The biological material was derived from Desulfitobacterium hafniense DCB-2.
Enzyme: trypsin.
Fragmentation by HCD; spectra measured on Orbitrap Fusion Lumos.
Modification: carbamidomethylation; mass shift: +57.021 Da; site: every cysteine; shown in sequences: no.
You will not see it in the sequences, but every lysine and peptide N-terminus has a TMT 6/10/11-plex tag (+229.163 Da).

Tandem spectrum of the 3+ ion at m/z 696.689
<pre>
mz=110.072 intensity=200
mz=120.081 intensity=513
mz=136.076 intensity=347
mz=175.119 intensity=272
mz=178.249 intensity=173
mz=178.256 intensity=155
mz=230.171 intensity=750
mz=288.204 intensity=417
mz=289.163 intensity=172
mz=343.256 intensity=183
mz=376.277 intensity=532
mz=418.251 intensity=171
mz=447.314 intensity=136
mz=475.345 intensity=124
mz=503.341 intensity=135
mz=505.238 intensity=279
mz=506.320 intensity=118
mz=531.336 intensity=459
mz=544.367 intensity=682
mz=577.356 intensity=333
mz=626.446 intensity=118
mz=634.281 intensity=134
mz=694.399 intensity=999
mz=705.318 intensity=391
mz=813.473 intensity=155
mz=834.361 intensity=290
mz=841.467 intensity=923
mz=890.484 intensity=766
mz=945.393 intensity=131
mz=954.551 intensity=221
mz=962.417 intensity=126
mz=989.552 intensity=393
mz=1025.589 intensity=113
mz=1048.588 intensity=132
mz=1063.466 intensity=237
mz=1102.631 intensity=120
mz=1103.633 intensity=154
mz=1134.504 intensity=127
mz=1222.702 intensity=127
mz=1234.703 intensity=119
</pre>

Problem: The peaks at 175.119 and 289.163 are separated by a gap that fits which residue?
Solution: Subtraction gives 114.044, which matches the residue mass of asparagine (N) (114.043).

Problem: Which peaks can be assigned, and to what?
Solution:
* 175.12 = y1 +R
* 289.16 = y2 +N
* 505.24 = y4 +SE
* 634.28 = y5 +E
* 705.32 = y6 +A
* 834.36 = y7 +E
* 962.42 = y8 +Q
* 1063.47 = y9 +T
* 1134.50 = y10 +A
* 418.25 = b2 +TS
* 531.34 = b3 +I
* 694.40 = b4 +Y
* 841.47 = b5 +F
* 954.55 = b6 +L
* 1025.59 = b7 +A
* 945.39 = y8-NH3
* 503.34 = a3
* 813.47 = a5
* 120.08 = imm F
* 136.08 = imm Y
* 230.17 = whole tag

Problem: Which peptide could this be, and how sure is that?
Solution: TSIYFLATQEAESENR - 0.99

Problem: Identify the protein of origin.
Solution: ATPase (Dhaf_4501, B8FWK4), residues 48 to 63.

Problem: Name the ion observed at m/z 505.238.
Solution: Identity of m/z 505.238: y4 - the last 4 residues (SENR), charge 1+.